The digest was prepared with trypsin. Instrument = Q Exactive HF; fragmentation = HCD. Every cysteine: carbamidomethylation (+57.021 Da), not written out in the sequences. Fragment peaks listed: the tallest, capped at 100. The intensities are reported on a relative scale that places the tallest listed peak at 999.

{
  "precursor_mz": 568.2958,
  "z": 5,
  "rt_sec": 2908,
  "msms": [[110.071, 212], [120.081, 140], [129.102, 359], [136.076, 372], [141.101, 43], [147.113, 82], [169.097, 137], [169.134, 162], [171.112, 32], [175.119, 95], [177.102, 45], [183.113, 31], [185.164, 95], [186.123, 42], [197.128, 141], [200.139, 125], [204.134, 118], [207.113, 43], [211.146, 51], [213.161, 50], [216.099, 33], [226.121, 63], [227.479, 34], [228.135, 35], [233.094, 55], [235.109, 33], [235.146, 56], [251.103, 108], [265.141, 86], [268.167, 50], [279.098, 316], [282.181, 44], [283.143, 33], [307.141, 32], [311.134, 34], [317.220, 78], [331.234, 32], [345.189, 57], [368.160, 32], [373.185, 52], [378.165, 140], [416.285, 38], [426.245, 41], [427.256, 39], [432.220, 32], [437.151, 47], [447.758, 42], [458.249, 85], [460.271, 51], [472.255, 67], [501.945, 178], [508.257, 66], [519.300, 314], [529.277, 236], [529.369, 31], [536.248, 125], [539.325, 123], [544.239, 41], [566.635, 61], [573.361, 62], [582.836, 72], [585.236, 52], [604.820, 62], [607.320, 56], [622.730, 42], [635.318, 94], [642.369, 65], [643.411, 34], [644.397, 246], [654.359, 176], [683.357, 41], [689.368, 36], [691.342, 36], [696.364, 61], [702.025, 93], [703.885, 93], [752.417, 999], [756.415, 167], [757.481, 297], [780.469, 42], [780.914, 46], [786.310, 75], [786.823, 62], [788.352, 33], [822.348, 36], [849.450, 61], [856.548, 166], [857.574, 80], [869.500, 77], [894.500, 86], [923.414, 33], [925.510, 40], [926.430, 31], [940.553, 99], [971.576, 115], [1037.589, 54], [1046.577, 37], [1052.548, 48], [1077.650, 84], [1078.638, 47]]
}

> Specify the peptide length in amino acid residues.
27 residues in total.

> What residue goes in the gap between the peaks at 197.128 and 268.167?
Observed 71.039, residue mass 71.037, matched to alanine (A).

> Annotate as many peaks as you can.
- 147.113: y1
- 204.134: y2
- 317.220: y3
- 416.285: y4
- 529.369: y5
- 643.411: y6
- 780.469: y7
- 1077.650: y10
- 539.325: y10(2+)
- 582.836: y11(2+)
- 752.417: y14(2+)
- 501.945: y14(3+)
- 780.914: y15(2+)
- 849.450: y16(2+)
- 566.635: y16(3+)
- 1052.548: y20(2+)
- 702.025: y20(3+)
- 197.128: b2
- 268.167: b3
- 472.255: b5
- 635.318: b6
- 129.102: y1-H2O
- 186.123: y2-H2O
- 642.369: y12-H2O(2+)
- 169.134: a2
- 607.320: a6
- 368.160: int GFY
- 373.185: int PAGF
- 536.248: int PAGFY
- 110.071: immonium H
- 120.081: immonium F
- 136.076: immonium Y

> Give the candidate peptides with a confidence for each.
VPAGFYVGSYVHGAMHSPSLHNLVLGK (0.99)

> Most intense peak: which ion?
The peak at m/z 752.417 is the ion y14(2+), which here means the last 14 residues (AMHSPSLHNLVLGK), charge 2+.

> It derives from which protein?
Elongation factor Ts, mitochondrial (TSFM, P43896), residues 220 to 246.

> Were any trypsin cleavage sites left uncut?
No missed cleavages.

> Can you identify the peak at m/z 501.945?
The peak at m/z 501.945 is assigned to y14(3+), which represents the last 14 residues (AMHSPSLHNLVLGK), charge 3+.